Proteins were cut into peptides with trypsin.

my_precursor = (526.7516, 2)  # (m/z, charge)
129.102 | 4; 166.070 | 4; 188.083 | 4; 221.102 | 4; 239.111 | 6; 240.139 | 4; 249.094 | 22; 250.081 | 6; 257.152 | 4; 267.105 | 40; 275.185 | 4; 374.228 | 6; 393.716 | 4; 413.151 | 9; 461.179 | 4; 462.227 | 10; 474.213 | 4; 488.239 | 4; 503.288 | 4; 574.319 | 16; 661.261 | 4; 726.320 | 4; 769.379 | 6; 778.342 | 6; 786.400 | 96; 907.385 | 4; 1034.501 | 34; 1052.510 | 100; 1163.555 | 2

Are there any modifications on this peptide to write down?
No modifications to list.

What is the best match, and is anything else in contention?
EHPDAEVQK
Confidence in the match: confident

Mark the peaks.
129.102 y_1-H2O
239.111 a_2
249.094 b_2-H2O
267.105 b_2
374.228 y_3
393.716 y_7++
461.179 b_4-H2O
462.227 y_8++
503.288 y_4
574.319 y_5
661.261 b_6-H2O
769.379 y_7-NH3
778.342 b_7
786.400 y_7
1052.510 precursor